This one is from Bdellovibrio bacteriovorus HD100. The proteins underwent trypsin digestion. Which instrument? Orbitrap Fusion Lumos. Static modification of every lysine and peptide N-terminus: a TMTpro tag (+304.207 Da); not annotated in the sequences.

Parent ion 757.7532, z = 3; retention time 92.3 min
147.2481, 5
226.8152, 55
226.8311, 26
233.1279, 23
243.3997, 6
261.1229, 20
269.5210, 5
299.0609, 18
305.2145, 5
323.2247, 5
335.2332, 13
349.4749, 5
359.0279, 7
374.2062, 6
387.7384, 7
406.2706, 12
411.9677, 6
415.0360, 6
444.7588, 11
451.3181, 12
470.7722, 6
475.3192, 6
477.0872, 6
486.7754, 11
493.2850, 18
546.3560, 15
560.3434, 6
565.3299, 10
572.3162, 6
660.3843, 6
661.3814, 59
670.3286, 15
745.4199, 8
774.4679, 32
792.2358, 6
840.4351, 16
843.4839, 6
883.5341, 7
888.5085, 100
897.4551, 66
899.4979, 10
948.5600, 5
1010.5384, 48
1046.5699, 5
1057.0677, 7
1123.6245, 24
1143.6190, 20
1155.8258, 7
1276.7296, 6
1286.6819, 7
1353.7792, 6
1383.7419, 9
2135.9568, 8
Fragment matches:
  233.13 internal PY-CO
  261.12 internal PY
  305.21 tag ion
  374.21 internal PYI
  475.32 b2
  546.36 b3
  661.38 b4
  670.33 y5
  774.47 b5
  840.44 y7
  888.51 b6
  897.46 y8
  1010.54 y9
  1123.62 y10
  1286.68 y11
  1383.74 y12
Rank 1: GLADLNPYILGGLGQFYR (0.99)
Mods: only the fixed ones | Elemental formula: C100[13C]7H164N24[15N]2O28 | Theoretical neutral mass: 2270.2384 Da | Error: -0.3 ppm | Bond coverage: 11 of 17 | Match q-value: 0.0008 | Protein's organism: Bdellovibrio bacteriovorus | Measured neutral mass: 2270.238 Da